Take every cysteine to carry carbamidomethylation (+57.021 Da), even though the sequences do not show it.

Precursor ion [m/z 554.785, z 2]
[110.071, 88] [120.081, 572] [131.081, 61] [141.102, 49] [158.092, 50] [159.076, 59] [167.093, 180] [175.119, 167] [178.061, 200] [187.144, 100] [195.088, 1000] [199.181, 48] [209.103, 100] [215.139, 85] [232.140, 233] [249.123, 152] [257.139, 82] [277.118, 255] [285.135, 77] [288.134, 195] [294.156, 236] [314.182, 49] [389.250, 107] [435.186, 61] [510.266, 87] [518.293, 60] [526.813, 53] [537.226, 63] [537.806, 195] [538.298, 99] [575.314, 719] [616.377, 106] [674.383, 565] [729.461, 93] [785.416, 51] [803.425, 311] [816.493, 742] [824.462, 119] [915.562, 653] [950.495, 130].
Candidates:
1. GTFEVGETLR - confident, 99%
Elemental formula: C48H77N13O17
Calculated mass: 1107.5560 Da
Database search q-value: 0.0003
Protein: Sterol 24-C-methyltransferase (A0A0F7SW91)
Measured neutral mass: 1107.555 Da
Stretches of unproven order: G1-T2, T8-L9
Explained peaks: 120.08 = imm F, 131.08 = a(2), 158.09 = y(1)-17, 159.08 = b(2), 175.12 = y(1), 288.13 = b(3)-18, 389.25 = y(3), 435.19 = b(4), 518.29 = y(4), 575.31 = y(5), 674.38 = y(6), 785.42 = y(7)-18, 803.43 = y(7), 950.50 = y(8)
Another precursor seems to contribute: GHVSLNLTLR [z=2] - 195.09 = b(2), 294.16 = b(3), 616.38 = y(5), 729.46 = y(6), 816.49 = y(7), 915.56 = y(8)

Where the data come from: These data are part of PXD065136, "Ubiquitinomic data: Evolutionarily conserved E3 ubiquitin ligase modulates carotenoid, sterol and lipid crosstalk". Species sampled: Phaffia rhodozyma. Proteins were proteolysed with trypsin. Recorded with HCD fragmentation (instrument: Q Exactive HF-X).